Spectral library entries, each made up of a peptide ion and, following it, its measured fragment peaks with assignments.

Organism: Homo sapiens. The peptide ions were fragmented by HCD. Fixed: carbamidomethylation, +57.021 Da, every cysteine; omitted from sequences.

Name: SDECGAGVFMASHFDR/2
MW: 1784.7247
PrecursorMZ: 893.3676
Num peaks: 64
129.066 12 int(GA)
129.102 25
130.065 3
133.043 20 Imm-C(cam)
136.075 13
147.076 7
147.113 3
157.060 4
159.092 3
175.071 12 a2
175.119 56 y1
185.092 4
187.071 3
187.143 3
201.123 4
203.066 36 b2
218.059 10 int(CG)
225.097 8 int(SH)
228.134 3 int(AGV)
235.085 4
245.076 8 int(DE)
272.069 7 int(EC-H2O)
288.202 7
289.096 15 int(CGA)
290.080 13 int(EC)
290.145 8 y2
314.097 7 b3-H2O
329.089 16 int(ECG-H2O)
331.125 4
332.106 23 b3
346.117 4 int(CGAG)
347.102 3 int(ECG)
349.135 10
358.119 3
400.127 8
417.189 8
437.212 14 y3
457.149 4
514.236 3
528.227 3
549.160 3 b5
557.248 4 y4-NH3
574.272 16 y4
602.185 3 b6-H2O
620.199 8 b6
659.208 8 b7-H2O
661.305 28 y5
677.217 9 b7
721.313 3
727.825 3
732.339 36 y6
836.339 4
863.380 38 y7
992.432 9 y8-H2O
1010.448 100 y8
1106.512 3
1109.517 21 y9
1149.530 4
1166.537 85 y10
1237.577 22 y11
1256.584 3
1294.595 55 y12
1454.623 16 y13
1455.646 8
Confidence: 99%

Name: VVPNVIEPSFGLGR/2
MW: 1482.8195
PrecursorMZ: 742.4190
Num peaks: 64
101.072 3
120.081 14 Imm-F
129.103 5
133.086 7
136.076 6
143.082 2
147.113 2
167.082 3
171.150 17 a2
175.119 9 y1
184.108 6 int(PN-CO)
185.165 3
186.124 2 int(NV-CO)
187.144 2
197.130 2 int(VP)
199.144 7 b2
201.124 2
212.103 88 int(PN)
214.119 5 int(NV)
215.140 2 int(IE-CO)
232.142 2 y2
233.166 2
242.151 3
243.135 2 int(IE)
266.152 5
283.176 9
299.062 3
300.060 2
311.172 77 int(VPN)
343.163 3
379.234 8
394.211 2
396.260 10
400.234 2
402.246 3 y4
407.230 3
410.241 3 b4
424.256 17 int(PNVI)
440.217 2
525.302 5
536.272 3
545.305 2
549.313 2 y5
553.301 23 int(PNVIE)
634.837 6 y12-NH3 2+
635.326 2
636.351 2 y6
643.349 54 y12 2+
716.374 2 y7-NH3
729.426 2
733.401 100 y7
826.389 2
844.427 3 y8-H2O
854.357 2
857.484 2
862.442 59 y8
928.522 3
934.335 2
975.529 75 y9
1029.562 6
1074.597 24 y10
1188.644 11 y11
1189.633 6
1285.689 20 y12
Confidence: 99%

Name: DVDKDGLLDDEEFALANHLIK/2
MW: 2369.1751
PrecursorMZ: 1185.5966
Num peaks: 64
175.118 14
187.070 25
187.107 74 a2
215.102 32 b2
226.118 94
227.174 15 int(LL)
230.077 34
244.092 16
244.129 100 int(DK)
251.150 27 int(HL)
286.139 12 int(DGL)
341.144 12
359.154 32 int(DKD)
373.281 11 y3
399.225 11 int(DGLL)
426.198 14
458.223 34 b4
510.339 70 y4
529.262 31
539.276 24
549.311 27
555.242 35 b5-H2O
573.252 99 b5
624.382 55 y5
628.332 13
630.271 30 b6
642.339 15
695.417 69 y6
715.359 43 a7
743.354 44 b7
808.501 50 y7
813.455 28
828.438 17 a8
856.436 27 b8
879.539 45 y8
971.461 44 b9
985.459 14
999.454 39 b18 2+
1021.026 17 y18 2+
1021.513 14
1026.616 29 y9
1055.997 30 b19 2+
1086.487 17 b10
1142.478 12
1176.597 25 prec-H2O 2+
1177.079 14 prec-NH3 2+
1228.610 28
1255.550 38
1259.630 34
1284.679 31 y11
1341.692 12
1344.561 11 b12
1368.645 45
1399.705 47 y12
1482.721 11
1497.722 16 y13-NH3
1514.739 85 y13
1540.690 11
1610.793 17 y14-NH3
1627.829 79 y14
1651.822 44
1797.907 54 y16
1860.839 28 b17
1912.946 47 y17
Confidence: 99%